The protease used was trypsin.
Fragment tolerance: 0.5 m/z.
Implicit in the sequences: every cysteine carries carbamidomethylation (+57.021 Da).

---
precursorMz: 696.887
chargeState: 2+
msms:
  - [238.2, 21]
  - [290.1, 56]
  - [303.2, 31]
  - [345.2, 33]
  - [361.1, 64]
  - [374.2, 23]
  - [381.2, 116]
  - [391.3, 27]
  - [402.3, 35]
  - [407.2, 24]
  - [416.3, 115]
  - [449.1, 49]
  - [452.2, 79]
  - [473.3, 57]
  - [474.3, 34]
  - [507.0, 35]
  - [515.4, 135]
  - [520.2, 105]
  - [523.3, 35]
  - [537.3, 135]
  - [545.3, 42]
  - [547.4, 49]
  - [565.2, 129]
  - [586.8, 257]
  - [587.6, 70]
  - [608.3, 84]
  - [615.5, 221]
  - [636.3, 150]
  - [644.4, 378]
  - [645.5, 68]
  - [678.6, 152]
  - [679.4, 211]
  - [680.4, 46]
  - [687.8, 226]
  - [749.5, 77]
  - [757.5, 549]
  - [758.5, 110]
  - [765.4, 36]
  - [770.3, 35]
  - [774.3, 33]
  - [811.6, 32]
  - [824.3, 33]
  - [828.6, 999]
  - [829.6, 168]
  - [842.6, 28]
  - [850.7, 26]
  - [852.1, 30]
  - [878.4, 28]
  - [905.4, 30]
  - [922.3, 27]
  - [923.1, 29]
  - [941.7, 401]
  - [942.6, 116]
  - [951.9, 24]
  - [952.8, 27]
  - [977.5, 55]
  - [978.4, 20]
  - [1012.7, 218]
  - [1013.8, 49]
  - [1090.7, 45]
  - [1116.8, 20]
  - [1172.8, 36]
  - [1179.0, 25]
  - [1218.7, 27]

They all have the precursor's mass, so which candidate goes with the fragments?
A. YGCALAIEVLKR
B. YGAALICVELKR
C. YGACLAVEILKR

Which one? A, YGCALAIEVLKR. b and y ions matched: 21 for A, 13 for B and 14 for C.

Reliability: 0.99
Ion assignments:
  303.2 y2
  381.2 b3
  416.3 y3
  452.2 b4
  507.0 y9(2+)
  515.4 y4
  537.3 a5
  547.4 b5-18
  565.2 b5
  586.8 y10(2+)
  608.3 a6
  615.5 y11(2+)
  636.3 b6
  644.4 y5
  645.5 y5+i
  687.8 precursor-18(2+)
  749.5 b7
  757.5 y6
  758.5 y6+i
  811.6 y7-17
  828.6 y7
  829.6 y7+i
  878.4 b8
  941.7 y8
  942.6 y8+i
  977.5 b9
  978.4 b9+i
  1012.7 y9
  1013.8 y9+i
  1090.7 b10
  1172.8 y10
  1218.7 b11